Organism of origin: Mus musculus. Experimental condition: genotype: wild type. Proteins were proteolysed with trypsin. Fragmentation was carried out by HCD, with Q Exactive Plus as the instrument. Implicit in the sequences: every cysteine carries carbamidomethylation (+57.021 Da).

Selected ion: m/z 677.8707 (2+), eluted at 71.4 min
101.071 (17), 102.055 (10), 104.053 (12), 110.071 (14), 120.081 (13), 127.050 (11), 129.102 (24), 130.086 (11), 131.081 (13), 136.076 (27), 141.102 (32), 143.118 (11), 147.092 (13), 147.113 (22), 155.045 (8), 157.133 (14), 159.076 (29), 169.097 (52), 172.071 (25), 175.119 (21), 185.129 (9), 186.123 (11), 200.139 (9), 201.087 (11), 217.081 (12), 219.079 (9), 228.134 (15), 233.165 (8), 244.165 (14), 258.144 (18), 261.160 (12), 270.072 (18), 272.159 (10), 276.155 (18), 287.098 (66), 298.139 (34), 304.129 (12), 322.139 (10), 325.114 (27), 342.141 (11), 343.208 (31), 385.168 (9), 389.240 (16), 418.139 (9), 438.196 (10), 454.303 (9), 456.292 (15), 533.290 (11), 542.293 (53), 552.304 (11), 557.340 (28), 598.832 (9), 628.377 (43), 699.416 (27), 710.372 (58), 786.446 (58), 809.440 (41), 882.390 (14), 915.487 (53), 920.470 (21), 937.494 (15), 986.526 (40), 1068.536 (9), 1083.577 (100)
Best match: SALPAQ(+0.98)SAATLPAR (confident, 99%)
Molecular formula: C58H99N17O20
Theoretical neutral mass: 1353.7252 Da
Precursor error: +1.2 ppm
Bond coverage: 11 of 13
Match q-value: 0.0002
Taxon: Mus musculus
Order taken from the database: S1-A2, P12-A13
Fragment assignments:
175.119: y1 +R
343.208: y3 +PA
456.292: y4 +L
557.340: y5 +T
628.377: y6 +A
699.416: y7 +A
786.446: y8 +S
915.487: y9 +Q(+0.98)
986.526: y10 +A
1083.577: y11 +P
542.293: y11(2+)
598.832: y12(2+) +L
159.076: b2 +SA
272.159: b3 +L
533.290: y11-H2O(2+)
131.081: a2
244.165: a3
298.139: int(PAQ(+0.98))
385.168: int(PAQ(+0.98)S)